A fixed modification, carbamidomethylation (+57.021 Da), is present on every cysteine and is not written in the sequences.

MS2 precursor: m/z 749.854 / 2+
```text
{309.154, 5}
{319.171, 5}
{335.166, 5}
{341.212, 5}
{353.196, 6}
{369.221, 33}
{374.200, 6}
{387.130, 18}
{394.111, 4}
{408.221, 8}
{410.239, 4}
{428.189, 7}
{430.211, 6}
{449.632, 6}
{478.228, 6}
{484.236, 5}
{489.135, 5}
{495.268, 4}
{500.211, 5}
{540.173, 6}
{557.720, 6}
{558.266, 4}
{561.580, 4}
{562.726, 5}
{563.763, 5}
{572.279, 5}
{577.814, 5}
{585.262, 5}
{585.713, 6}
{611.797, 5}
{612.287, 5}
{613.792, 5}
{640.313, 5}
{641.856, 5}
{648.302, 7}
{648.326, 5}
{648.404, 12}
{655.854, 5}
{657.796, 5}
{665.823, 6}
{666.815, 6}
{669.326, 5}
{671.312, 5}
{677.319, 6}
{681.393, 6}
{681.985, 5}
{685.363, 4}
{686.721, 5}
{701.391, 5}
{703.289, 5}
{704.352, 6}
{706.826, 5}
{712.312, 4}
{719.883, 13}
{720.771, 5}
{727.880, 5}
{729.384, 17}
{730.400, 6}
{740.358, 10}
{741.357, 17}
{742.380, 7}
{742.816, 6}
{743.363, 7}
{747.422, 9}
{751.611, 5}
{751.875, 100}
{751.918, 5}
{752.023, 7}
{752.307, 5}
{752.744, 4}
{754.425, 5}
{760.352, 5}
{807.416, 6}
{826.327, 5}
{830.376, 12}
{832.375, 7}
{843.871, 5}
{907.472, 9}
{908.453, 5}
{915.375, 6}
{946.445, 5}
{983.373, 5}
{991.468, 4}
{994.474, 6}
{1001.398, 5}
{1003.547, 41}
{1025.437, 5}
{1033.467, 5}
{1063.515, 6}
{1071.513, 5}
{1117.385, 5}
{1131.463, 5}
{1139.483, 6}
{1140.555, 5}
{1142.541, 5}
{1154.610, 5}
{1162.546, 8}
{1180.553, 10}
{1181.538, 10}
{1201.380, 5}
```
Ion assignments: y3 +PPR at 369.221 | y4 +D at 484.236 | y7 +TNM at 830.376 | y9 +QL at 1071.513 | y10 +A at 1142.541 | y12^2 +GM at 665.823 | b5 at 428.189 | b7 +QL at 669.326 | y6-17 at 712.312 | prec-17^2 at 741.357
Best match: PAGMAQLTNMDPPR (possible, 50%)
Observed mass: 1497.693 Da

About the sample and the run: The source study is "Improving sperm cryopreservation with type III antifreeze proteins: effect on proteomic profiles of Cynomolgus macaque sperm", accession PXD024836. Sample conditions: organism: Macaca fascicularis; material: sperm. The digesting enzyme was trypsin. Instrument | timsTOF Pro.